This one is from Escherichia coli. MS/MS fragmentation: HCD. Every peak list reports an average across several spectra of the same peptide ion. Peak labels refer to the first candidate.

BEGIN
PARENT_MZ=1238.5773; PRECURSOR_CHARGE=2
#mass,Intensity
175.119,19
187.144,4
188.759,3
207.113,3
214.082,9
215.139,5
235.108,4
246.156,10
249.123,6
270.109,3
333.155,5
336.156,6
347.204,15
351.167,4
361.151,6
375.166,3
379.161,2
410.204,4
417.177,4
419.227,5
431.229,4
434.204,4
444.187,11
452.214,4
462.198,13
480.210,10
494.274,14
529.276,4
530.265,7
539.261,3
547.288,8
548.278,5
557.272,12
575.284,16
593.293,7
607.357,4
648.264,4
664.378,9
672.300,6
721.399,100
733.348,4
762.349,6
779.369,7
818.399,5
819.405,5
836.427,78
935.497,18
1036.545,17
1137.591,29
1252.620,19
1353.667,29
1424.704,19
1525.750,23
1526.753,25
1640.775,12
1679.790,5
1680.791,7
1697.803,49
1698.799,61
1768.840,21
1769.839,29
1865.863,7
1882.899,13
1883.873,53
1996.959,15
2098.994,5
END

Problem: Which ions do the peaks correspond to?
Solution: 175.12 -> y1, 246.16 -> y2, 347.20 -> y3, 494.27 -> y4, 607.36 -> y5, 664.38 -> y6, 721.40 -> y7, 836.43 -> y8, 935.50 -> y9, 1036.55 -> y10, 1137.59 -> y11, 1252.62 -> y12, 1353.67 -> y13, 1424.70 -> y14, 1525.75 -> y15, 1697.80 -> y17, 1768.84 -> y18, 1883.87 -> y19, 1996.96 -> y20, 379.16 -> b4, 480.21 -> b5, 593.29 -> b6, 819.41 -> y8-NH3, 1679.79 -> y17-H2O, 1865.86 -> y19-H2O, 214.08 -> b3-H2O, 361.15 -> b4-H2O, 462.20 -> b5-H2O, 575.28 -> b6-H2O, 351.17 -> a4, 452.21 -> a5, 187.14 -> int. TL-CO, 207.11 -> int. SF-CO, 215.14 -> int. TL, 235.11 -> int. SF, 249.12 -> int. FT, 336.16 -> int. SFT, 419.23 -> int. GLFT, 1526.75 -> y15 M+1, 1680.79 -> y17-H2O M+1, 1698.80 -> y17 M+1, 1769.84 -> y18 M+1

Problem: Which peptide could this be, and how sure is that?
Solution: GSSFTLN(+0.98)AGDTATDTTVN(+0.98)GGLFTAR
Conf.: very strong, 99%

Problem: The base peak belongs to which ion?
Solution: The identity of the m/z 721.399 peak is y7: the last 7 residues (GGLFTAR), charge 1+.

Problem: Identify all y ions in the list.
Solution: y1, y2, y3, y4, y5, y6, y7, y8, y9, y10, y11, y12, y13, y14, y15, y17, y18, y19 and y20.

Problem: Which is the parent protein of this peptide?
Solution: Antigen 43 (flu, P39180), residues 420 to 444.

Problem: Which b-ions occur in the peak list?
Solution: b4, b5 and b6.